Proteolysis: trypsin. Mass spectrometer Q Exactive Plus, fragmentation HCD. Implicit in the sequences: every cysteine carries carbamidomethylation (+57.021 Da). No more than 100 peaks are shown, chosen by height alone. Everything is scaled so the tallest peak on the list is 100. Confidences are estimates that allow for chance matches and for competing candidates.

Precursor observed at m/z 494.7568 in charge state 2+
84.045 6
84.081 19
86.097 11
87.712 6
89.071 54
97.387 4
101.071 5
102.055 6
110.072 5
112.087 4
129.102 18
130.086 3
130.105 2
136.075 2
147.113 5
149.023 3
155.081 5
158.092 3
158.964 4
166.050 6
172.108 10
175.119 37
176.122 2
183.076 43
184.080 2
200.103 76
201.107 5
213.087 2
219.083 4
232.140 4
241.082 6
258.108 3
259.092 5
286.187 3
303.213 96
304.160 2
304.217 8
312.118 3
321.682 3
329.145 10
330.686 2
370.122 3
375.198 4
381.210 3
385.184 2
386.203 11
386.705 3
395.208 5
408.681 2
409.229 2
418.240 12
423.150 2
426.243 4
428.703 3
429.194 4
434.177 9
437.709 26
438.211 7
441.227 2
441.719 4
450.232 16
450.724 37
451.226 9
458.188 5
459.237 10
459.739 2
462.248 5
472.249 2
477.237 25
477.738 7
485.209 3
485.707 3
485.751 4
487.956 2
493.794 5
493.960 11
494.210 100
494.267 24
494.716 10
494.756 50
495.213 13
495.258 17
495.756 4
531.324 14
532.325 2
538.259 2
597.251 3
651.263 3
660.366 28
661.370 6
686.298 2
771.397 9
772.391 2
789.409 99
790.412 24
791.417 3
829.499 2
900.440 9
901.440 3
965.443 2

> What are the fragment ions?
E-H2O immonium at 84.045 | K-NH3 immonium at 84.081 | L/I immonium at 86.097 | Q immonium at 101.071 | E immonium at 102.055 | R-NH3 immonium at 112.087 | y1-NH3 at 158.092 | a2 at 172.108 | y1 at 175.119 | y1 13C at 176.122 | b2-NH3 at 183.076 | b2-NH3 13C at 184.080 | b2 at 200.103 | b2 13C at 201.107 | int. EE-H2O at 241.082 | int. QE at 258.108 | int. EE at 259.092 | y2-NH3 at 286.187 | y2 at 303.213 | y2 13C at 304.217 | b3-NH3 at 312.118 | y5-H2O++ at 321.682 | b3 at 329.145 | y5++ at 330.686 | y6-H2O++ at 386.203 | y6-H2O++ 13C at 386.705 | y6++ at 395.208 | y3 at 418.240 | y7-H2O++ at 450.232 | y7-NH3++ at 450.724 | y7-NH3++ 13C at 451.226 | b4 at 458.188 | y7++ at 459.237 | y7++ 13C at 459.739 | precursor-H2O++ at 485.751 | precursor++ at 494.756 | precursor++ 13C at 495.258 | precursor++ 13C2 at 495.756 | y4 at 531.324 | y4 13C at 532.325 | y5 at 660.366 | y5 13C at 661.370 | b6 at 686.298 | y6-H2O at 771.397 | y6 at 789.409 | y6 13C at 790.412 | y6 13C2 at 791.417 | y7-NH3 at 900.440 | y7-NH3 13C at 901.440

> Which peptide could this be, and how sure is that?
AQEEIDKR (high, 99%)

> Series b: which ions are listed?
b2, b3, b4 and b6.